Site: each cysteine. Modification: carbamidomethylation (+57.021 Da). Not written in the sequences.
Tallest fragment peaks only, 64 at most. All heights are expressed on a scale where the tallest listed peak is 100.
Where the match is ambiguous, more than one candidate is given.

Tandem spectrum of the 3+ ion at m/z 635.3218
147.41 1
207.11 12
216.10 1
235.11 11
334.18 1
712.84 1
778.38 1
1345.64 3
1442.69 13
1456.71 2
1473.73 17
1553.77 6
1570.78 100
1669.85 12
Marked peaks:
- y13+, 1570.78
- y12+, 1473.73
- y14+, 1669.85
- a2+, 207.11
- b2+, 235.11
- y13-NH3+, 1553.77
- y12-NH3+, 1456.71
- b3+, 334.18
First choice: SFVPPVRDEESETQRK
Estimated probability: 0.60
Observed mass: 1902.944 Da

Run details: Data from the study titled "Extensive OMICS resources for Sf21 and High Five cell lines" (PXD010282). The study covers Spodoptera frugiperda and Trichoplusia ni. The proteins were cleaved with trypsin. The peak lists were processed by MaxQuant, which moves fragments of known charge to their 1+ m/z.